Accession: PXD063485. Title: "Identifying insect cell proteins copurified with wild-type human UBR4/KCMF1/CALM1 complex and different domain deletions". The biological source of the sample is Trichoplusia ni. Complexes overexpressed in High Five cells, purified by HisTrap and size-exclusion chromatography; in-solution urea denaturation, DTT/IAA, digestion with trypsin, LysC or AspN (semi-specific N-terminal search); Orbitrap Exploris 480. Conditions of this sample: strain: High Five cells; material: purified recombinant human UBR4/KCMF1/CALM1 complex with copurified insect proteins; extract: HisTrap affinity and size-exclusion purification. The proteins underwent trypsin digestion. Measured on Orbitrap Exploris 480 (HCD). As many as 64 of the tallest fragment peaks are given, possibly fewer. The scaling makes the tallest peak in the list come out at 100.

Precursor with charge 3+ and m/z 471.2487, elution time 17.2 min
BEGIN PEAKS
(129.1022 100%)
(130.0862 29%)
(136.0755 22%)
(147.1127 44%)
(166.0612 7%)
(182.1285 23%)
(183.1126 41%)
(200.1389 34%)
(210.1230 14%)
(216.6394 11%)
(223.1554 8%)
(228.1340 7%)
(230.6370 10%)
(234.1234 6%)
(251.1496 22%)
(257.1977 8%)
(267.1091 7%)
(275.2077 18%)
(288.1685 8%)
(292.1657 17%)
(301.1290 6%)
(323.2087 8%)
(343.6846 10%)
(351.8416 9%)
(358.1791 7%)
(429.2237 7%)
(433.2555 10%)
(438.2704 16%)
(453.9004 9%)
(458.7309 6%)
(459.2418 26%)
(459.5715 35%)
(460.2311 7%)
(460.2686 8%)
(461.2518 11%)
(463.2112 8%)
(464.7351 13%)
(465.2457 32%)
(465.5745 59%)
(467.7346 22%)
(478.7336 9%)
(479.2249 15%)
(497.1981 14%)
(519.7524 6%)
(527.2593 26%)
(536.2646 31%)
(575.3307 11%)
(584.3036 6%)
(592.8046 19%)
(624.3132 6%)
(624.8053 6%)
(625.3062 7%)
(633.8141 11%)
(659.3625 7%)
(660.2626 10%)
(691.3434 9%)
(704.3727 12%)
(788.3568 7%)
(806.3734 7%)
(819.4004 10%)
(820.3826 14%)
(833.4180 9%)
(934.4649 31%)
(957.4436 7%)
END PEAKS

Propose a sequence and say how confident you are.
QVLHTEEHYKK
Conf.: high

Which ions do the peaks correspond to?
129.1022 → y1-18
465.5745 → prec-17(3+)
147.1127 → y1
200.1389 → a2
465.2457 → prec-18(3+)
934.4649 → y7
536.2646 → y8(2+)
130.0862 → y1-17
527.2593 → y8-18(2+)
251.1496 → internal LH
467.7346 → y7(2+)
136.0755 → imm Y
592.8046 → y9(2+)
275.2077 → y2
292.1657 → internal YK
438.2704 → y3
479.2249 → b8-17(2+)
497.1981 → internal HTEE
210.1230 → b2-18
820.3826 → b7-17
704.3727 → y5
575.3307 → y4
461.2518 → b4-17
343.6846 → y5-18(2+)
819.4004 → b7-18
230.6370 → b4-18(2+)
833.4180 → y6
478.7336 → b8-18(2+)
691.3434 → b6-17
323.2087 → b3-18
223.1554 → internal LH-28
257.1977 → y2-18
288.1685 → y4(2+)
460.2686 → b4-18
267.1091 → internal EH
228.1340 → b2
625.3062 → b10-17(2+) 13C
957.4436 → b8-17
429.2237 → internal HYK
458.7309 → y7-18(2+)
301.1290 → internal HY
624.3132 → b10-18(2+)
624.8053 → b10-17(2+)